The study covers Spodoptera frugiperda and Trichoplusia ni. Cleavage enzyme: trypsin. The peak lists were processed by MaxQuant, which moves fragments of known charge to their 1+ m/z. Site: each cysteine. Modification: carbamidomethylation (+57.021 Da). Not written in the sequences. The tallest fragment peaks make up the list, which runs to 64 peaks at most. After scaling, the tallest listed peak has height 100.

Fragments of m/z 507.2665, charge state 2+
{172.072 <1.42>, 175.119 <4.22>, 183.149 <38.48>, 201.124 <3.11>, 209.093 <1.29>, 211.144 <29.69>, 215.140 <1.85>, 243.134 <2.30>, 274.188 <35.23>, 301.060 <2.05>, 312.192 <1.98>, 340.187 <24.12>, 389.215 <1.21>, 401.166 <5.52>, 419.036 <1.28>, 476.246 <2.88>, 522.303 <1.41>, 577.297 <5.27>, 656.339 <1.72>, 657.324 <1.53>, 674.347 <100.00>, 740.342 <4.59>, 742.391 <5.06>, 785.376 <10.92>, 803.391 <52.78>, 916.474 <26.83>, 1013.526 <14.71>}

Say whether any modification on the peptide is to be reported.
The answer is no.

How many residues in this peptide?
A total of 9 residues.

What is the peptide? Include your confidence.
#1 PLEPTSDVR: very high

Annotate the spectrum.
175.119 -> y1 | 183.149 -> a2 | 211.144 -> b2 | 215.140 -> internal LE-CO | 243.134 -> internal LE | 274.188 -> y2 | 312.192 -> a3 | 340.187 -> b3 | 389.215 -> y3 | 401.166 -> internal PTSD | 476.246 -> y4 | 577.297 -> y5 | 656.339 -> y6-H2O | 657.324 -> y6-NH3 | 674.347 -> y6 | 740.342 -> b7 | 785.376 -> y7-H2O | 803.391 -> y7 | 916.474 -> y8 | 1013.526 -> prec